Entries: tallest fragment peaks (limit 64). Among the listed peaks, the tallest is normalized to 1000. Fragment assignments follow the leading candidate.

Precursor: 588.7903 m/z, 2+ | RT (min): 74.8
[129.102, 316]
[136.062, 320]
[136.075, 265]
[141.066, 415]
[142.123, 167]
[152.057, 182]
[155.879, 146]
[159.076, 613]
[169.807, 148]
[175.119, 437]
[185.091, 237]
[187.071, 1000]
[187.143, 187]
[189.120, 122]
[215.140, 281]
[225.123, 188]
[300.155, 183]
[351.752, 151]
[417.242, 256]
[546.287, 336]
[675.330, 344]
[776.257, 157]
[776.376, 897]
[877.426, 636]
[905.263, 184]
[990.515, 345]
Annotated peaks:
175.119  y1 +R
417.242  y3 +LE
546.287  y4 +E
675.330  y5 +E
776.376  y6 +T
877.426  y7 +T
990.515  y8 +L
187.071  b2 +GE
300.155  b3 +L
159.076  a2
187.143  int LT-CO
215.140  int LT
Peptide call: GELTTEELER [99%]
Mods: none
Elemental formula: C48H81N13O21
Calculated monoisotopic mass: 1175.5670 Da
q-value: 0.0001
Neutral mass: 1175.566 Da
Peptide ends: one end was not made by the enzyme

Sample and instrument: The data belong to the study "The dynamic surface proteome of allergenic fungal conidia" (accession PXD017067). Experimental condition: strain: CEA10; material: resting conidia. The digest was prepared with trypsin. Instrument: Q Exactive.